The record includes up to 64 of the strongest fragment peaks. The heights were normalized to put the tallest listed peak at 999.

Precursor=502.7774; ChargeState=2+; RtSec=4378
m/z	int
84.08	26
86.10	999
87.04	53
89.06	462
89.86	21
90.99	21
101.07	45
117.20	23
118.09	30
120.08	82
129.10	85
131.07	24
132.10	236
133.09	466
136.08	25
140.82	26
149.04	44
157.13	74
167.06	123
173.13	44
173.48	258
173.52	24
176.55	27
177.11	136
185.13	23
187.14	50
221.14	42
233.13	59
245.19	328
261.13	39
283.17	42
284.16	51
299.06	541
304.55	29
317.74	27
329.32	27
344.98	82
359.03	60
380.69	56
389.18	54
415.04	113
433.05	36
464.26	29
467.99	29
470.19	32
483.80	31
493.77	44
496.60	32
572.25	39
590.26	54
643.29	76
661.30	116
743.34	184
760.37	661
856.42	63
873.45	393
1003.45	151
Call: M[Oxidation]LQNSAVLL
Posterior probability: 99%
Matched intensity: 49%
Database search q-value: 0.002
Source protein: Stanniocalcin-1 (STC1, P52823)
Location: 1-9
Protein's organism: Homo sapiens
Measured neutral mass: 1003.540 Da
Assigned peaks: 132.10 y1+, 245.19 y2+, 261.13 b2+, 389.18 b3+, 590.26 b5+, 661.30 b6+, 760.37 b7+, 873.45 b8+, 572.25 b5-H2O+, 643.29 b6-H2O+, 743.34 b7-NH3+, 856.42 b8-NH3+, 233.13 a2+, 493.77 precursor-H2O++, 86.10 L/I immonium, 101.07 Q immonium

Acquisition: The biological source of the sample is Homo sapiens. Experimental condition: run type: fraction series; strain: SK-N-MC expressing HLA-A*02:01; material: cells; health: Ewing sarcoma; treatment: untreated; extract: HLA class I peptides (bb7.2 immunoprecipitation); fraction: 1. The workflow contained no protease digestion step. Spectra from Orbitrap Fusion.